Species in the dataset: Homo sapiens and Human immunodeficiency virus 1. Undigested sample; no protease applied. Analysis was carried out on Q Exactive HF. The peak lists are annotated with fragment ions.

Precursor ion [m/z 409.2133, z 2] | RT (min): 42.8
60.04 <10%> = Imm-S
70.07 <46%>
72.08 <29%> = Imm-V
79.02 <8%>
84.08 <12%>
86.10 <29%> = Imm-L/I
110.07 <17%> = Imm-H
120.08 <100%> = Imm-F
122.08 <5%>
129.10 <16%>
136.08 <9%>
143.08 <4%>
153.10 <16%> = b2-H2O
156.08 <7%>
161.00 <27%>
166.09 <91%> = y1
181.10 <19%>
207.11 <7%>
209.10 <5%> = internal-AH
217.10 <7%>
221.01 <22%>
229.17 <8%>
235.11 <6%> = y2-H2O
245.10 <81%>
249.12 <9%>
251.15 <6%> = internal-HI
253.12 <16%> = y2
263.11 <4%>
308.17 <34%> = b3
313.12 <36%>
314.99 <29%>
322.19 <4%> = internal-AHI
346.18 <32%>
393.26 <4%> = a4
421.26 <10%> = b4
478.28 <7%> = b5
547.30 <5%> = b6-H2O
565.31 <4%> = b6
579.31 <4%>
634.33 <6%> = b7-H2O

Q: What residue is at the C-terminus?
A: Phenylalanine (F)

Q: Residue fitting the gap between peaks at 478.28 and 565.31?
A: Gap 87.03: serine (S), residue mass 87.03.

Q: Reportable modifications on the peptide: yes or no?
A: Nope.

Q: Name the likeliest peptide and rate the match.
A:
1. VAHIGSSF - firm

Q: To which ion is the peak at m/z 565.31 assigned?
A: The signal at m/z 565.31 corresponds to b6, namely the first 6 residues (VAHIGS), charge 1+.

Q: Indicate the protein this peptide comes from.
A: Integrator complex subunit 5 (INTS5, Q6P9B9, Homo sapiens), residues 227 to 234.

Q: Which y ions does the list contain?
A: y1 and y2.